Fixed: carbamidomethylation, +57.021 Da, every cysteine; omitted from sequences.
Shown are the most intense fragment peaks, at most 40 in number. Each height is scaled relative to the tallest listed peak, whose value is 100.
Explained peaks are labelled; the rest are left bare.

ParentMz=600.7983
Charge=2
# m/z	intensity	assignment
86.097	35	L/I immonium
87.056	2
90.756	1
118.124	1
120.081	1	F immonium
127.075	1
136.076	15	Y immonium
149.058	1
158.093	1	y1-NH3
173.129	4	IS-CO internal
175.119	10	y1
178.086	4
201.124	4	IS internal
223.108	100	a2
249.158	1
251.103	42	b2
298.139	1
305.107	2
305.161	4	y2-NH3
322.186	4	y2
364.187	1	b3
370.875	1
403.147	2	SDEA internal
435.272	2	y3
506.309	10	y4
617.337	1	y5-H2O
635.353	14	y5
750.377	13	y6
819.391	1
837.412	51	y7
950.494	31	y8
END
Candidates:
* SYISDEALFR, 99%
Modifications: none | Monoisotopic mass: 1199.5823 Da | Precursor error: -0.2 ppm | Explained intensity: 95% | Bonds covered: 8 of 9 | Taxon: Verticillium dahliae | Precursor neutral mass: 1199.582 Da | Stretches of unproven order: S1-Y2

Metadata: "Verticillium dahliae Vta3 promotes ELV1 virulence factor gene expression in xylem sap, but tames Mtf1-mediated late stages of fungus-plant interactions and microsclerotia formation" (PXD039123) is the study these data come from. The analysed material came from Verticillium dahliae JR2. The sample: strain: JR2; material: mycelium; medium: potato dextrose medium; time: 5 days growth; extract: GFP-Trap pull-down eluate. Protease: trypsin. Spectra from Q Exactive HF. Fragments with a clear isotope pattern were recalculated as singly charged ions.